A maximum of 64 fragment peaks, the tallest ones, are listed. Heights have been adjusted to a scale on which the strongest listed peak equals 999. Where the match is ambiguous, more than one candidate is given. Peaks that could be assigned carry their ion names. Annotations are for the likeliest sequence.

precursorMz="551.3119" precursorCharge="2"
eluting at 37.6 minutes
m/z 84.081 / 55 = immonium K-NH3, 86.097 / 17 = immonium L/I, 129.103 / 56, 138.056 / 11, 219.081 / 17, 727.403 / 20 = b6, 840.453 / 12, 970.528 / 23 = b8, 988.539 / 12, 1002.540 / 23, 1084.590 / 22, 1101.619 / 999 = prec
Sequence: KLQEEVKDL
ID confidence: 0.90
Modified residues: none | Elemental formula: C48H84N12O17 | Precursor error: +1.4 ppm | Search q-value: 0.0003 | Observed mass: 1100.609 Da

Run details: The material is from Homo sapiens. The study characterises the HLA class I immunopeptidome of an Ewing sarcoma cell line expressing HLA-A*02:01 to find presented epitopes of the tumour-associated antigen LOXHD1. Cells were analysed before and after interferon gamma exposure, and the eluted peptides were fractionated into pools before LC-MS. Sample conditions: run type: fraction series; strain: SK-N-MC expressing HLA-A*02:01; material: cells; health: Ewing sarcoma; treatment: untreated; extract: HLA class I peptides (bb7.2 immunoprecipitation); fraction: 5. Digestion protocol: none (no protease). The mass spectrometer was Orbitrap Fusion.